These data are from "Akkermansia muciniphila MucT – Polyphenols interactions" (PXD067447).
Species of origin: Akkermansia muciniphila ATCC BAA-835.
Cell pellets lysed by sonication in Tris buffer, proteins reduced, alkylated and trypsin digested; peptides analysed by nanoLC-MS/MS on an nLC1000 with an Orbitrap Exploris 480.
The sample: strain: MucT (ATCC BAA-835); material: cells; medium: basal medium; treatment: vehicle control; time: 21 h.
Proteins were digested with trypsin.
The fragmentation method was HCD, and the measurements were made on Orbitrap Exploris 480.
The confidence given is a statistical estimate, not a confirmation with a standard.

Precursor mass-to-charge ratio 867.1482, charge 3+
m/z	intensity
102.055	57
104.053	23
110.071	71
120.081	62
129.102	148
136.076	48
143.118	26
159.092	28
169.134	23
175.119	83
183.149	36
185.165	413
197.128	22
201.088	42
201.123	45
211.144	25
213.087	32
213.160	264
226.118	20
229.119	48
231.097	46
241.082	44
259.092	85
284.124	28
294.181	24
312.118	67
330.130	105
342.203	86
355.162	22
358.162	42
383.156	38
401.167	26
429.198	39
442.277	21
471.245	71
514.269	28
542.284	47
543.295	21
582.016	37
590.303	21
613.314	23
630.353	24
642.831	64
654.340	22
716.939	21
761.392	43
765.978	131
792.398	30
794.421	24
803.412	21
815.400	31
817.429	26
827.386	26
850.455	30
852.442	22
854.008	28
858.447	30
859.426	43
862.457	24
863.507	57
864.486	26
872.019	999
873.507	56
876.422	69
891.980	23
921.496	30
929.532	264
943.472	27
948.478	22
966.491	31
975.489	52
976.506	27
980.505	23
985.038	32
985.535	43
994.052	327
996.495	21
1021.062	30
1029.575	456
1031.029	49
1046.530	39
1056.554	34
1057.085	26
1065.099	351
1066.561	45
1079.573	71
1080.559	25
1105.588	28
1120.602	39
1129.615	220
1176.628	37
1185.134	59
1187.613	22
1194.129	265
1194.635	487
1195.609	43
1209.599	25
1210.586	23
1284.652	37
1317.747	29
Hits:
1. LVEEAAEDPDVIAIKQVLYRTAR 90%
Mods: none | Elemental formula: C115H191N31O37 | Precursor mass error: +8.1 ppm | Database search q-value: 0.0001 | Source protein: Polyphosphate kinase (ppk, B2UQN5) | Organism: Akkermansia muciniphila | Neutral mass: 2598.423 Da
What each peak is:
  102.06 immonium E
  136.08 immonium Y
  175.12 y1
  185.17 a2
  201.09 int(EA)
  201.12 int(VE-CO)
  213.09 int(DP)
  213.16 b2
  229.12 int(VE)
  231.10 int(EE-CO)
  241.08 int(EE-H2O)
  259.09 int(EE)
  312.12 int(EEA-H2O)
  330.13 int(EEA)
  342.20 b3
  358.16 int(VEE)
  401.17 int(EEAA)
  429.20 int(VEEA)
  471.25 b4
  542.28 b5
  613.31 b6
  765.98 y13^2+
  852.44 b16-H2O^2+
  863.51 y15-NH3^2+
  872.02 y15^2+
  929.53 y16^2+
  985.04 y17-H2O^2+
  985.54 y17-NH3^2+
  994.05 y17^2+
  1021.06 y18-NH3^2+
  1029.58 y18^2+
  1065.10 y19^2+
  1120.60 y20-H2O^2+
  1129.62 y20^2+
  1185.13 y21-H2O^2+
  1194.13 y21^2+
  1194.64 y21^2+ M+1
Probably co-isolated: KPGEEIPAGSLPLTYAVDMSTPVAR, charge 3, m/z 867.12; its peaks: y4 442.28, y8 876.42, b10 966.49, y9 975.49, y10 1046.53, b11 1079.57, b12 1176.63, y11 1209.60